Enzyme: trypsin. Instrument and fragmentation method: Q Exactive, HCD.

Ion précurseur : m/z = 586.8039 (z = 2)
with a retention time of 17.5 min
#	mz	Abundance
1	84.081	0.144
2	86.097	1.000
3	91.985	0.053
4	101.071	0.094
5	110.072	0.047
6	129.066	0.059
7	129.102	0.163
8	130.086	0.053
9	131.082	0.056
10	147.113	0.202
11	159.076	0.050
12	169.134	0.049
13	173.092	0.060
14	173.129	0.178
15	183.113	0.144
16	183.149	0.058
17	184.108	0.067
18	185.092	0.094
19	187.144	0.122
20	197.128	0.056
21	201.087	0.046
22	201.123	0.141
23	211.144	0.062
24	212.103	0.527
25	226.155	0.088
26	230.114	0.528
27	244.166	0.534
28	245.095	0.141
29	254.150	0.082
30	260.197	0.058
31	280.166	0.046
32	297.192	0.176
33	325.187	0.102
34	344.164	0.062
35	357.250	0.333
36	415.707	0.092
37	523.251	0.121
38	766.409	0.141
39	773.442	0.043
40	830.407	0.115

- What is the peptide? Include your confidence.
  GATLPM[Oxidation]VQDPK
Confidence: 0.99

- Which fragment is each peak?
  147.113 → y(1)
244.166 → y(2)
830.407 → y(7)
415.707 → y(7)^2+
129.066 → b(2)
230.114 → b(3)
129.102 → y(1)-H2O
130.086 → y(1)-NH3
226.155 → y(2)-H2O
766.409 → y(7)-CH4SO
212.103 → b(3)-H2O
325.187 → b(4)-H2O
101.071 → a(2)
173.092 → int(AT)
183.149 → int(LP-CO)
211.144 → int(LP)
245.095 → int(PM[Oxidation])
344.164 → int(PM[Oxidation]V)
84.081 → imm K-NH3
86.097 → imm L/I

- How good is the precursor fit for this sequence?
  The calculated m/z equals 586.8026; accordingly, the error equals +2.2 ppm.

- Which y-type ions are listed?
  y1, y2 and y7.

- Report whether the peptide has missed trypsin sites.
  No site was missed.

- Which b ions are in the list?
  b2 and b3.